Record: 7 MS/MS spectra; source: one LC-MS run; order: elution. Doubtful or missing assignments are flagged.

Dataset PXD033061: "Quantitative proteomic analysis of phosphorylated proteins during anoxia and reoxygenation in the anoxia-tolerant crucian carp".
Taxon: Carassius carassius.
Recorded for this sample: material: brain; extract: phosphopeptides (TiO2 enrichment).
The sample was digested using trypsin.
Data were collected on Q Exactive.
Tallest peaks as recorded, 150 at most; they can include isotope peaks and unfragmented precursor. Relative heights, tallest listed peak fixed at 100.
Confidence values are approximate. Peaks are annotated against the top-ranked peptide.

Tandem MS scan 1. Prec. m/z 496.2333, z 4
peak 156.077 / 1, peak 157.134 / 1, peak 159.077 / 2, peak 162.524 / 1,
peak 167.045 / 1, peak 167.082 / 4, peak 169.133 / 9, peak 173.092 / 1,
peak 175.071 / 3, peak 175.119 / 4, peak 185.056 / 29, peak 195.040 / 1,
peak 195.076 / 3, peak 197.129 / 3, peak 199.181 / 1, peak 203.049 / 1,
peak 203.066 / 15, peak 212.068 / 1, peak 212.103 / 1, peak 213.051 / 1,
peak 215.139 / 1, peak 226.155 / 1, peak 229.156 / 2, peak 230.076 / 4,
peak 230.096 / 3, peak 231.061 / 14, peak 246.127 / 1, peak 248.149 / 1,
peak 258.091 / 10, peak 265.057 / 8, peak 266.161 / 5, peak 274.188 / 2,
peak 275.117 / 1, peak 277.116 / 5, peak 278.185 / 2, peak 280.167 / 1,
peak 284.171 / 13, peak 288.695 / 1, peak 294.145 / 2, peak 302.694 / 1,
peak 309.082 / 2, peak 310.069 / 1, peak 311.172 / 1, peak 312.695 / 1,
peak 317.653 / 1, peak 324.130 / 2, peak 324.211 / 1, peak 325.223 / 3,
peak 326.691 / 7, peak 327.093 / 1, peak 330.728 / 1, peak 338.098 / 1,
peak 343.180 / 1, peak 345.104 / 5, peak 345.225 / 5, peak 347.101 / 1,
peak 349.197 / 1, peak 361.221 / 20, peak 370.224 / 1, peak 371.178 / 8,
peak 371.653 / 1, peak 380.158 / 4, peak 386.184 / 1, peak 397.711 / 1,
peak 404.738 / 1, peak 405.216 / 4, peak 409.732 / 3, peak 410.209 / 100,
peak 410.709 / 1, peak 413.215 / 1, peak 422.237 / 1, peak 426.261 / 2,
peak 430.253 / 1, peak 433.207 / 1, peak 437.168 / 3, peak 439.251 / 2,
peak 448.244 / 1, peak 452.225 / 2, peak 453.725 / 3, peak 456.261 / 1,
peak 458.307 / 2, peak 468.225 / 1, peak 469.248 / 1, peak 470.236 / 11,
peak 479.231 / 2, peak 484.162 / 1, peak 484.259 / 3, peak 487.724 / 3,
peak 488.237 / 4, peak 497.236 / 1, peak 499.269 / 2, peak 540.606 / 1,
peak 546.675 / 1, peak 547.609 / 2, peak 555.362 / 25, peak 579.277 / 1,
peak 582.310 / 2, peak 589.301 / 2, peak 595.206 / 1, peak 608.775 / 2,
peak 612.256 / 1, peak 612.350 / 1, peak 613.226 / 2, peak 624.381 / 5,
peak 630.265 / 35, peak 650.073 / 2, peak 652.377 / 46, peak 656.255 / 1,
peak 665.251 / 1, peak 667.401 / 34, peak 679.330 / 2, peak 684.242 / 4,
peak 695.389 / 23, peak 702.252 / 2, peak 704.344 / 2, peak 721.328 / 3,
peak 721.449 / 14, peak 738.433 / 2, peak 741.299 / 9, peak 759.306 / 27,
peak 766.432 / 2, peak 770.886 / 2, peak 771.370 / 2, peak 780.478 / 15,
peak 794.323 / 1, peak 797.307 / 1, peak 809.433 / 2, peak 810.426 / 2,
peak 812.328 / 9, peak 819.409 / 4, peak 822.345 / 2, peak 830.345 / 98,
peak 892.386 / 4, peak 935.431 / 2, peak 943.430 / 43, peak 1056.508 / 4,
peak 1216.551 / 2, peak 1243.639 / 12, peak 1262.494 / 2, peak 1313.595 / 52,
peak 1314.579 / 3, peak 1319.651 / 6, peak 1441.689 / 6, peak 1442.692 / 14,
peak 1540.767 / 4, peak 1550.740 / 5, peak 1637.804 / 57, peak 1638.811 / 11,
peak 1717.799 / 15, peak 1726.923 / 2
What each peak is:
169.133: int. PV-CO
197.129: int. PV
203.066: a2
212.103: int. NP
213.051: b2-H2O
226.155: int. KP
230.076: int. DN
230.096: int. PC[Carbamidomethyl]-CO
231.061: b2
258.091: int. PC[Carbamidomethyl]
266.161: y2-H2O
284.171: y2
311.172: int. NPV
324.130: int. GEH
325.223: int. PVK
327.093: b3-H2O
345.104: b3
347.101: int. EC[Carbamidomethyl]G
380.158: y6^2
386.184: int. KPC[Carbamidomethyl]
410.209: y14^4
413.215: y3
452.225: y4-H2O
470.236: y4
484.162: int. C[Carbamidomethyl]GEH
484.259: int. PC[Carbamidomethyl]II
499.269: int. KPC[Carbamidomethyl]I
582.310: int. PVKPC[Carbamidomethyl]
608.775: y10^2
612.256: y5-H2O
630.265: y5
695.389: int. PVKPC[Carbamidomethyl]I
741.299: y6-H2O
759.306: y6
770.886: y13^2
812.328: y7-H2O
819.409: y14^2
830.345: y7
943.430: y8
1056.508: y9
1216.551: y10
1313.595: y11
1441.689: y12
1540.767: y13
1637.804: y14
1638.811: y14 iso1
Candidate sequences:
- DDNPVKPC[Carbamidomethyl]IIAEC[Carbamidomethyl]GEHK (near certain, 99%)
Elemental formula: C82H132N24O29S2
Calculated mass: 1980.9033 Da
Precursor mass error: +0.4 ppm
Explained intensity: 59%
Cleavages seen: 14 of 16
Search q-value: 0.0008

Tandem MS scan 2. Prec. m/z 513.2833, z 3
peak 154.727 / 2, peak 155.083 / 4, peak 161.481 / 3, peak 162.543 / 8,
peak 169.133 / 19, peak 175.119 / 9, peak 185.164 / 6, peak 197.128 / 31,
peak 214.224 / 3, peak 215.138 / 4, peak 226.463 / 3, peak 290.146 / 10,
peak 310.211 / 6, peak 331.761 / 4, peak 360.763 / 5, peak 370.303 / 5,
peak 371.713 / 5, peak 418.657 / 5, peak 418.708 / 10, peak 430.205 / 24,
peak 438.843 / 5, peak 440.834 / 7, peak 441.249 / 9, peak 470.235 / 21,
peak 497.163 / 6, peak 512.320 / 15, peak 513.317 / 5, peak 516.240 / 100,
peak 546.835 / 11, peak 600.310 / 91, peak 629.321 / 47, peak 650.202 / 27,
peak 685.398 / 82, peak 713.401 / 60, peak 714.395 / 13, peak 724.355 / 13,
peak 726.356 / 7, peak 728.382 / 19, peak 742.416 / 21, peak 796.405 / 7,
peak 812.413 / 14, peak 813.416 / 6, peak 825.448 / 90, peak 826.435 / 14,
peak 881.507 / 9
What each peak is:
169.133: int. PV-CO
175.119: y1
197.128: int. PV
290.146: y2
310.211: int. IPV
430.205: b4
516.240: y4
600.310: b6
629.321: y5
685.398: a7
713.401: b7
825.448: y7
Candidate sequences:
- RTGDLGIPVIPEDR (near certain, 99%)
Elemental formula: C66H112N20O22
Calculated mass: 1536.8260 Da
Precursor mass error: +1.3 ppm
Explained intensity: 66%
Cleavages seen: 7 of 13
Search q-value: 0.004

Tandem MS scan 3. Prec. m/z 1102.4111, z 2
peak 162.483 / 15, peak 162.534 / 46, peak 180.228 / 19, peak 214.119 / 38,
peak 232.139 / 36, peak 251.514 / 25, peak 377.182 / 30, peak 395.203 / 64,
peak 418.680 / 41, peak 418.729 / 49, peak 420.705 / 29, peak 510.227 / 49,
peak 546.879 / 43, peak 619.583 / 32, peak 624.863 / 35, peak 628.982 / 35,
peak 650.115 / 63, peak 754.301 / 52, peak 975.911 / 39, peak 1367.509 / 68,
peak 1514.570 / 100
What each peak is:
214.119: b2
232.139: y2
377.182: b3
395.203: y3
510.227: y4
754.301: y6
1367.509: y12-H3PO4
1514.570: y13-H3PO4
Candidate sequences:
- VNYSQFNES[Phospho]DDADEDYGR (likely, 80%)

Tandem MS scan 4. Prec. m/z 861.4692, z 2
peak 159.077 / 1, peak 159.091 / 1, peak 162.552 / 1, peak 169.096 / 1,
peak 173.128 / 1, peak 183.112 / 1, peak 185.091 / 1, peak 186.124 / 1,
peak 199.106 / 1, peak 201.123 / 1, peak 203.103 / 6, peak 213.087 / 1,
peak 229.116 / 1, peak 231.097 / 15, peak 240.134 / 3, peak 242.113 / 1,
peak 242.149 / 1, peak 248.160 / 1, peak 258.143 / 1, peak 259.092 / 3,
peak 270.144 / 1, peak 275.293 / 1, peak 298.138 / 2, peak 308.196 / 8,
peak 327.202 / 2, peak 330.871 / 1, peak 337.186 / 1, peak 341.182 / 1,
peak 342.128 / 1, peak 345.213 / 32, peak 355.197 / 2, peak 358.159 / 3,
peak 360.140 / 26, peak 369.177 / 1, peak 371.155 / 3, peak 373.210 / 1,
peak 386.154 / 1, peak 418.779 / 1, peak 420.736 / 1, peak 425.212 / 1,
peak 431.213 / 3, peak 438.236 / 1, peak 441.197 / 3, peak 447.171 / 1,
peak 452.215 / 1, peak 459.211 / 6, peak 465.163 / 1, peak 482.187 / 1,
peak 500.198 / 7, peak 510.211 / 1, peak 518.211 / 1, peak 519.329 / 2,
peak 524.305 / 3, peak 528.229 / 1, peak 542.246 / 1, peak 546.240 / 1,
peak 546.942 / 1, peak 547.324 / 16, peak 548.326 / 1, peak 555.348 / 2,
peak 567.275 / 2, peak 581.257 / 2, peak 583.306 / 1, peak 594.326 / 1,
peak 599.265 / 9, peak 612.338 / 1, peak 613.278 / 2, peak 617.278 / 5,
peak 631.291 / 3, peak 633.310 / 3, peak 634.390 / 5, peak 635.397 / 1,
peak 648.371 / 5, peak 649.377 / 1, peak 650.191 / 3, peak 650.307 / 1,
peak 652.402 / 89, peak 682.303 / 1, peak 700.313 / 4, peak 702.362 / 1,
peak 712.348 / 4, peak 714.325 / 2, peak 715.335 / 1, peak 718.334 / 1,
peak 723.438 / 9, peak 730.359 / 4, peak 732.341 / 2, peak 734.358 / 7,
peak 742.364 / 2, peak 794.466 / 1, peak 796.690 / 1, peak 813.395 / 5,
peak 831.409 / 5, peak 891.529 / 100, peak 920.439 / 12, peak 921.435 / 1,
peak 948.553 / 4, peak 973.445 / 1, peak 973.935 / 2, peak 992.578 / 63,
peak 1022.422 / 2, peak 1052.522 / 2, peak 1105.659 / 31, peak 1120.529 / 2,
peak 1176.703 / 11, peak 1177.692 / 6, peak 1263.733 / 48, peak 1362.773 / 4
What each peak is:
159.077: int. SA
173.128: a2
183.112: b2-H2O
201.123: b2
231.097: int. EE-CO
242.149: int. LQ
259.092: int. EE
373.210: int. SALT
431.213: a4
441.197: b4-H2O
459.211: b4
528.229: b5-H2O
546.240: b5
599.265: b6-H2O
617.278: b6
702.362: a7
712.348: b7-H2O
730.359: b7
813.395: b8-H2O
831.409: b8
891.529: y7
992.578: y8
1105.659: y9
1176.703: y10
1263.733: y11
Candidate sequences:
- SIEESALTLQYLNKL (likely, 65%)
- SIEEASLTLQYLNKL (long shot, 5%)

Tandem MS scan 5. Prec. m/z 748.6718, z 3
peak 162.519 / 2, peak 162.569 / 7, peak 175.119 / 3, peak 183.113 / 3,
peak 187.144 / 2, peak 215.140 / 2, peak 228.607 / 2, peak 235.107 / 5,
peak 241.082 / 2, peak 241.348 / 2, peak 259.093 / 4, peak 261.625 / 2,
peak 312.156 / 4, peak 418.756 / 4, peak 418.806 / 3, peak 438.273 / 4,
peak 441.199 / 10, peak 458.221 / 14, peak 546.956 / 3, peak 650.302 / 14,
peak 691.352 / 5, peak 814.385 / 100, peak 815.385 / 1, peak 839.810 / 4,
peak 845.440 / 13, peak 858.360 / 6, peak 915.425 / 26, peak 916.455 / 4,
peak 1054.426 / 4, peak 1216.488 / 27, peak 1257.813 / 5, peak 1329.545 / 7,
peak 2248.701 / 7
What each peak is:
175.119: y1
187.144: int. IT-CO
215.140: int. IT
235.107: a2
458.221: y7^2
814.385: y6
815.385: y6 iso1
858.360: b9
915.425: y7
1216.488: b12
1329.545: b13
Candidate sequences:
- DFGSGSHVADNEITPY[Phospho]LVSR (likely, 75%)
- DFGSGSHVADNEITPYLVS[Phospho]R (long shot, 15%)

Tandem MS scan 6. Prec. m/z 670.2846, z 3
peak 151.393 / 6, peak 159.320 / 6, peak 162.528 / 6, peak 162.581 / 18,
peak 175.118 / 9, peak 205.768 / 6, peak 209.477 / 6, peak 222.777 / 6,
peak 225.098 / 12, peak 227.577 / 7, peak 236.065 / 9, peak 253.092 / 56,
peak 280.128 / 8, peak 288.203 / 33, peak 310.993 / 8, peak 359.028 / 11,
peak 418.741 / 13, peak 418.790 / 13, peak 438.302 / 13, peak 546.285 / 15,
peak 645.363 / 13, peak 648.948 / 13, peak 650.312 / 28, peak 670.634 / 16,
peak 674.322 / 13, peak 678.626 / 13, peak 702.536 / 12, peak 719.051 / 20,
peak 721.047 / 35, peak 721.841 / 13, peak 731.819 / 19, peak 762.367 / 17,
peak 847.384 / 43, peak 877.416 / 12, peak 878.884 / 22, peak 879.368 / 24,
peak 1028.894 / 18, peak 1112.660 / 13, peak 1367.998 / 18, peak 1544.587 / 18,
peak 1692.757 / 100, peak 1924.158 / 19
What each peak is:
175.118: y1
225.098: a2
253.092: b2
288.203: y2
546.285: y4
645.363: y5
648.948: precursor-CH4SO^3
674.322: y10^2
731.819: y11^2
878.884: y13^2
1692.757: y13-CH4SO
Candidate sequences:
- DHFM[Oxidation]DEFFEQVEEIR with a sodium ion in place of a proton (+21.982 Da) (unlocalised) (very likely, 90%)

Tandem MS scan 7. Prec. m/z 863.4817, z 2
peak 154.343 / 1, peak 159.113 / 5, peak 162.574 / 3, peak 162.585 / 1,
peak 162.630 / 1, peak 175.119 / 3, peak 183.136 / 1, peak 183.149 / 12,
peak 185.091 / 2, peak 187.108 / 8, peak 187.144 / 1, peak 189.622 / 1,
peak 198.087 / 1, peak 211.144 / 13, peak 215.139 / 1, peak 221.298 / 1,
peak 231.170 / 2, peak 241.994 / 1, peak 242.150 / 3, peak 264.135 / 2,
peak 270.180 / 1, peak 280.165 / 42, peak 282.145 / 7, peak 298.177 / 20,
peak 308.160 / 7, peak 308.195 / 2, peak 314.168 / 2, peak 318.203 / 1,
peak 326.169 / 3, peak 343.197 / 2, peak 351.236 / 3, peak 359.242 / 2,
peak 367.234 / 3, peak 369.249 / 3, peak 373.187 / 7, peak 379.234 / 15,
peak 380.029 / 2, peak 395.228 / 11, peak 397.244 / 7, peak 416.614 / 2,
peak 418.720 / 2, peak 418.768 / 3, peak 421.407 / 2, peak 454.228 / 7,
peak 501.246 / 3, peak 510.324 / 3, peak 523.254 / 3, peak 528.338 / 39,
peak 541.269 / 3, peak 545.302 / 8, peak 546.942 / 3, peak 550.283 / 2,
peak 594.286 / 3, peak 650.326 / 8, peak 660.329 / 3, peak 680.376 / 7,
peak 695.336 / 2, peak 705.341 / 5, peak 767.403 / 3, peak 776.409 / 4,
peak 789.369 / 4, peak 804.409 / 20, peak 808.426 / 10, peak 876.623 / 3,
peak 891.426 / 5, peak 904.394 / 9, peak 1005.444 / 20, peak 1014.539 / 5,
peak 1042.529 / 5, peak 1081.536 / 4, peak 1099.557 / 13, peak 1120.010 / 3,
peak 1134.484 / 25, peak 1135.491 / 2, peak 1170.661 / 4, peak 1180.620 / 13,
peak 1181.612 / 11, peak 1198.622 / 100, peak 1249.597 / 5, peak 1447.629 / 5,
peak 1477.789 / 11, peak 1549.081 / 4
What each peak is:
185.091: b2
231.170: y2
264.135: b3-H2O
280.165: int. PLS-H2O
282.145: b3
298.177: int. PLS
308.195: int. PPL
318.203: y3
367.234: a4
373.187: int. PFQ
395.228: b4
397.244: int. VPLS
501.246: int. PFQQ
510.324: y5-H2O
528.338: y5
680.376: int. PPLPFQ
767.403: b7
1014.539: a9
1042.529: b9
1081.536: b10-H2O
1099.557: b10
1180.620: b11-H2O
1198.622: b11
1477.789: b14-H2O
Candidate sequences:
- SPPLPFQQFGVPLSVL (near certain, 99%)
Elemental formula: C84H128N18O21
Calculated mass: 1724.9501 Da
Precursor mass error: -0.8 ppm
Explained intensity: 52%
Cleavages seen: 9 of 15
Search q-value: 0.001